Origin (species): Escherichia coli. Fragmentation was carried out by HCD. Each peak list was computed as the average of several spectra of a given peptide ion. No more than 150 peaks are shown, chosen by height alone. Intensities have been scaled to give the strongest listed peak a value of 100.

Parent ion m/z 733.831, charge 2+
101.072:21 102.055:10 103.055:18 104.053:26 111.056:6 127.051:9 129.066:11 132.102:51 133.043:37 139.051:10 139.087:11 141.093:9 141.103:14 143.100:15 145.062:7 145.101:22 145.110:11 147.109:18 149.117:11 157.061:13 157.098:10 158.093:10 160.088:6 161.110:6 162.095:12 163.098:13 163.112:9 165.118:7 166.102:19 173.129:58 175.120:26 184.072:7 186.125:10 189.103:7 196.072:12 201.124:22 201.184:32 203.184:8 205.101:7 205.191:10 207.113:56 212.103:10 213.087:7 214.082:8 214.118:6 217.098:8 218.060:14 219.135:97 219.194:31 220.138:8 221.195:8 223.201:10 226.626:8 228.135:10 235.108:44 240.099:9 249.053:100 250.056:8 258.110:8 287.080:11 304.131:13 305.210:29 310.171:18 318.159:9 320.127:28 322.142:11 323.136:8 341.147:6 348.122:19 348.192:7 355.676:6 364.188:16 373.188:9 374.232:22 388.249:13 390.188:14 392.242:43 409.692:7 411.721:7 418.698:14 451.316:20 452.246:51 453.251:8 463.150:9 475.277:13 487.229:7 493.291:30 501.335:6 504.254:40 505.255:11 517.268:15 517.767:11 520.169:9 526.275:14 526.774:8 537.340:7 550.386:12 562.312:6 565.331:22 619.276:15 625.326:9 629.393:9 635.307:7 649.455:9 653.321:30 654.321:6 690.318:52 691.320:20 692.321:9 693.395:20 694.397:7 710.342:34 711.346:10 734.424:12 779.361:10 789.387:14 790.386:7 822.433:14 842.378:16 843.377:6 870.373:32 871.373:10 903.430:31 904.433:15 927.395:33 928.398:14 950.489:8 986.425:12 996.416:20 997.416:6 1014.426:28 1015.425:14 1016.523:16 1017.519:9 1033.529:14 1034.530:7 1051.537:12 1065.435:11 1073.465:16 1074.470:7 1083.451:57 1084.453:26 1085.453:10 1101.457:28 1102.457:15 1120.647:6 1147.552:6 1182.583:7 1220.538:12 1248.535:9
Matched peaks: 219.135 y2, 1083.451 b8-18, 132.102 y1, 392.242 b1, 133.043 immonium C(cam), 710.342 b4, 927.395 b6, 870.373 b5, 493.291 b2, 653.321 b3, 305.210 tag ion, 1101.457 b8, 1014.426 b7, 1084.453 b8-18 13C, 201.124 y2-18, 996.416 b7-18, 842.378 a5, 1073.465 a8, 1102.457 b8 13C, 928.398 b6 13C, 1015.425 b7 13C, 475.277 b2-18, 304.131 int SSF-18, 986.425 a7, 1220.538 a9, 322.142 int SSF, 871.373 b5 13C, 1085.453 b8-18 13C2, 711.346 b4 13C, 1248.535 b9, 625.326 a3, 220.138 y2 13C, 1074.470 a8 13C, 348.192 y3-18, 635.307 b3-18, 654.321 b3 13C, 843.377 a5 13C, 997.416 b7-18 13C
First choice: (itraq8)-STC(cam)GC(cam)GSSFSI
Estimated probability: 99%
Mods: an iTRAQ 8-plex tag on the N-terminus, carbamidomethylation on C3 and carbamidomethylation on C5; Elemental formula: C52[13C]7H95N16[15N]O22S2; Explained intensity: 33%; Bonds covered: 10 of 10; Protein match: Iron-sulfur cluster insertion protein ErpA (erpA, P0ACC3); Protein positions: 104-114; Taxon: Escherichia coli; Order not fixed by the main ion series: none